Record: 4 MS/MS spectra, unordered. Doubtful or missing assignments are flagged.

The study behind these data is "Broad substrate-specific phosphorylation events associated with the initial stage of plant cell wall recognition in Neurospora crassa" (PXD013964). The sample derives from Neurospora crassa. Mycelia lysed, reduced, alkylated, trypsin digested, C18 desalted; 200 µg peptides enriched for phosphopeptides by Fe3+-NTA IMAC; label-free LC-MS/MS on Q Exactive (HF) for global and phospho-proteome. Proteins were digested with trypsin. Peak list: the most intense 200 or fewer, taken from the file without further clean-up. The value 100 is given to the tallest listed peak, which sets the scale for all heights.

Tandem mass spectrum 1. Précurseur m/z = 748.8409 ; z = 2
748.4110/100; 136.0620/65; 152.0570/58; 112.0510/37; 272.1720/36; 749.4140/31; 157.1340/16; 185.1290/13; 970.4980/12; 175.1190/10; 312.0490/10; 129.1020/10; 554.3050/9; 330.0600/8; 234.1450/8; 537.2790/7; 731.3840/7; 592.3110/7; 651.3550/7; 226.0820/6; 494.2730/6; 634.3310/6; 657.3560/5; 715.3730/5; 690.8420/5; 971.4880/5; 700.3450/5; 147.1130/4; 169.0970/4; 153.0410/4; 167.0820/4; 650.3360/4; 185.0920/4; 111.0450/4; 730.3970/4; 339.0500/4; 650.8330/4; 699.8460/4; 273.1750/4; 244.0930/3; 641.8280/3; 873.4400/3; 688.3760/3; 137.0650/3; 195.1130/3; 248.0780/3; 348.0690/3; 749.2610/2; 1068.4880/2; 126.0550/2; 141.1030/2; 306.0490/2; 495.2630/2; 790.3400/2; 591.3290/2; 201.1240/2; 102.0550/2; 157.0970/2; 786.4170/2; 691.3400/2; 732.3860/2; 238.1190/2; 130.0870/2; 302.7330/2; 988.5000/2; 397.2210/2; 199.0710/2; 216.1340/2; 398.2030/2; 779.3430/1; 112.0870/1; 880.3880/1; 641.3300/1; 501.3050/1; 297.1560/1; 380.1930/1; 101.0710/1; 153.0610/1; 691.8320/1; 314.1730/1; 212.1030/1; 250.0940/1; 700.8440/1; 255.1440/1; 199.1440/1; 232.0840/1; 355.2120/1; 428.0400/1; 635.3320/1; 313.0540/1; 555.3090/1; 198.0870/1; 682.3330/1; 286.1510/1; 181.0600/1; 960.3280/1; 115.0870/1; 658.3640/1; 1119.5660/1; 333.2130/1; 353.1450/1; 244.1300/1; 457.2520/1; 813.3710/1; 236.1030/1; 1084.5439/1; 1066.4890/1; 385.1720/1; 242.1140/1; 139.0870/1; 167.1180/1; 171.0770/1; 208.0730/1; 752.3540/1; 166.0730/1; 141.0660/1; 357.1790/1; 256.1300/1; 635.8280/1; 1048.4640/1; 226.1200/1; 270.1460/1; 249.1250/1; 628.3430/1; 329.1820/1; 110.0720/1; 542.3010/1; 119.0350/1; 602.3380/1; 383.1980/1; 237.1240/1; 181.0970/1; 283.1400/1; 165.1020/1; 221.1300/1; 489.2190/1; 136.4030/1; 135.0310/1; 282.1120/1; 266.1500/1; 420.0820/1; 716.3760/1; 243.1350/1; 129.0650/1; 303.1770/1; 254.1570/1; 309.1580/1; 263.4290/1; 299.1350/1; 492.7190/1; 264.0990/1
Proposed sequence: none found

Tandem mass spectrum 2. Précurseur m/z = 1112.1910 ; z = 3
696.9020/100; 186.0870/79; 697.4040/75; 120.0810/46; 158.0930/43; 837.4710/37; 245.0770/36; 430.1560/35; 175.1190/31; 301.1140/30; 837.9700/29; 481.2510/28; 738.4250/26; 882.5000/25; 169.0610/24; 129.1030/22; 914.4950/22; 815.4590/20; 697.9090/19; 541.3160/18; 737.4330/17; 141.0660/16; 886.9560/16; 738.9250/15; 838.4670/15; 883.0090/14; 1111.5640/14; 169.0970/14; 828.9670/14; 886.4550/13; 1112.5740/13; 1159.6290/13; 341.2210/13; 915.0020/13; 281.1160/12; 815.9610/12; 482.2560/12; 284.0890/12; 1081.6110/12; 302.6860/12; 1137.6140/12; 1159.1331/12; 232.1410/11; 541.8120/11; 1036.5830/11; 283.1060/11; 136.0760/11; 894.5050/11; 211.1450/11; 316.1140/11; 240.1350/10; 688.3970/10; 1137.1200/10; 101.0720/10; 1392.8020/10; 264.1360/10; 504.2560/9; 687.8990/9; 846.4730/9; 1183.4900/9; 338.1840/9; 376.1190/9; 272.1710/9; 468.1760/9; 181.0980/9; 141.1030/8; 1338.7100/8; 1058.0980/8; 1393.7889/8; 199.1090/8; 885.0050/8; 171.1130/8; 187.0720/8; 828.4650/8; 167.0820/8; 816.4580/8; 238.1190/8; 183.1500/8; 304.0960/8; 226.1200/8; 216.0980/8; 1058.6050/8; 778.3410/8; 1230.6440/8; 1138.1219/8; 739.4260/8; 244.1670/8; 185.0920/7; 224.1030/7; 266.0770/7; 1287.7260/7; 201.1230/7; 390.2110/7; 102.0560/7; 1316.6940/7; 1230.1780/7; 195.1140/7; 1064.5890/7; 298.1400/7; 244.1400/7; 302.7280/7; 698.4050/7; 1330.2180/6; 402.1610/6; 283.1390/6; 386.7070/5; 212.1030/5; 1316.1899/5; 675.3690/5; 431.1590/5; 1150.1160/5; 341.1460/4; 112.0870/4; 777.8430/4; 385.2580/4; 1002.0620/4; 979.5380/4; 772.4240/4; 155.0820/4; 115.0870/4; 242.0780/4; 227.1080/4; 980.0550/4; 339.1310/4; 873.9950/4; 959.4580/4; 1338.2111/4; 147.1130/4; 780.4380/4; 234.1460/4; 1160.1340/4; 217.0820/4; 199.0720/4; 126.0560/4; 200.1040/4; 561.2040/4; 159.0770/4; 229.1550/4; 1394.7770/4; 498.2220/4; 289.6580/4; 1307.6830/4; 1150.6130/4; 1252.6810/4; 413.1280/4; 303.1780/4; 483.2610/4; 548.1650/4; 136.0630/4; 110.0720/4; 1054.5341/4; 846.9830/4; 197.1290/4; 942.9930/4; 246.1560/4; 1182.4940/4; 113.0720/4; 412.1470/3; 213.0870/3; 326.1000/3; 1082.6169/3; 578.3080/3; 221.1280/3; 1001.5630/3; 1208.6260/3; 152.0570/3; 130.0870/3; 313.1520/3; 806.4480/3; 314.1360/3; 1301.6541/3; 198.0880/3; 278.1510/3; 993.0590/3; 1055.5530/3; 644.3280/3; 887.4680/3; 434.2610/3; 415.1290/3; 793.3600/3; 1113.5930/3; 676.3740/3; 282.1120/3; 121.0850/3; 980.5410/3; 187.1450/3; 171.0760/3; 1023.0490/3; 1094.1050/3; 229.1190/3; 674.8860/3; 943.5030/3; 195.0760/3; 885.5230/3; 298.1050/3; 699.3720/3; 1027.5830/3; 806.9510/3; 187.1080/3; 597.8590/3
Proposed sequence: unidentified

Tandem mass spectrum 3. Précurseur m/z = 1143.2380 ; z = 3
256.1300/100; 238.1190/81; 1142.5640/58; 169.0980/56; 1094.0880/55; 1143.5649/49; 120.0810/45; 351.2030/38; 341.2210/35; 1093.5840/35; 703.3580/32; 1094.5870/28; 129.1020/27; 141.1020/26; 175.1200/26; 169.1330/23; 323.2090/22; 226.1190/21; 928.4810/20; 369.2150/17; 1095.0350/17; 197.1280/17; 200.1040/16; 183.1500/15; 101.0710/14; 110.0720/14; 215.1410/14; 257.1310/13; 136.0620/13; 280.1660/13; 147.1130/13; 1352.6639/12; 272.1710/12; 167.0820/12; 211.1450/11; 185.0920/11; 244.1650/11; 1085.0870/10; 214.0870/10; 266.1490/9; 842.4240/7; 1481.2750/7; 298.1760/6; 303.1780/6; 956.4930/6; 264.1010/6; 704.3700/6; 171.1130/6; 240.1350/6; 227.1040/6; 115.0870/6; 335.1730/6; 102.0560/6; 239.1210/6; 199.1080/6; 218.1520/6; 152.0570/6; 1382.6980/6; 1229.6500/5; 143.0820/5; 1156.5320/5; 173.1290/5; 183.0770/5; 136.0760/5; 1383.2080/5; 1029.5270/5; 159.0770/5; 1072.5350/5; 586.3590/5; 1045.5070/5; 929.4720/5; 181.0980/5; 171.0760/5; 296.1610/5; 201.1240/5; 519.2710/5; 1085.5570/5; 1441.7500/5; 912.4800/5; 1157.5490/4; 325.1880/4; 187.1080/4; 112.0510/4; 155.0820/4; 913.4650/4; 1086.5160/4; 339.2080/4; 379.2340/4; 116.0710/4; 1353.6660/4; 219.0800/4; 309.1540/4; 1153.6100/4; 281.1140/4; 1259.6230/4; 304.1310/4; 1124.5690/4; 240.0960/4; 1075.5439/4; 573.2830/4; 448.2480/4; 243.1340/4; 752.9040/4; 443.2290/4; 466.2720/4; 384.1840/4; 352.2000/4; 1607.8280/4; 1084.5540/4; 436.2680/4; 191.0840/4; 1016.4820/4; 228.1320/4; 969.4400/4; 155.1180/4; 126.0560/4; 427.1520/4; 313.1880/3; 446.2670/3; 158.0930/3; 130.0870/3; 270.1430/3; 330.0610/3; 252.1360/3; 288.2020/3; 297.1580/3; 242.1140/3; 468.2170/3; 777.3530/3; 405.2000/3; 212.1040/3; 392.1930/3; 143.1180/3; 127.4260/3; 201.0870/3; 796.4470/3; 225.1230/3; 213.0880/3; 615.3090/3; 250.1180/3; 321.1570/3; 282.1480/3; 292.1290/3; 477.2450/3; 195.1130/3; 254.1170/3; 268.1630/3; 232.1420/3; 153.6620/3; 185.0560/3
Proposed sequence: unknown

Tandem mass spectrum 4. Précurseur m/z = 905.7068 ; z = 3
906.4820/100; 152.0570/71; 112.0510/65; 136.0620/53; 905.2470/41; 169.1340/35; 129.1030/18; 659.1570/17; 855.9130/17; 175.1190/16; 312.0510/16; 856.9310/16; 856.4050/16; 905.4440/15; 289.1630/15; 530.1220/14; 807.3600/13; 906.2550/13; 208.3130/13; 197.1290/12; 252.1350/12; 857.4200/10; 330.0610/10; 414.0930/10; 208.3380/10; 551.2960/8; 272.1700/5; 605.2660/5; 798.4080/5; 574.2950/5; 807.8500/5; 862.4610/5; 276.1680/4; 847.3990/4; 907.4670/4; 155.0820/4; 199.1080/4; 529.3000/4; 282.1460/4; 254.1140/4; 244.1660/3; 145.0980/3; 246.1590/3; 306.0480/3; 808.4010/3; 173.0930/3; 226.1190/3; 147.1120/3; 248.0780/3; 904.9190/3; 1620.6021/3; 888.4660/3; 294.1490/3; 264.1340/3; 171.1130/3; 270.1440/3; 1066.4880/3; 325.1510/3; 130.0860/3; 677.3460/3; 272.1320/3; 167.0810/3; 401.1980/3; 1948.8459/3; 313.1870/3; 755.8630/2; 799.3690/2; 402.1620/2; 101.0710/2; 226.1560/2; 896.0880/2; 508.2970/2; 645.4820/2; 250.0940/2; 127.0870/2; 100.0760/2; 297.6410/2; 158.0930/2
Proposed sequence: unidentified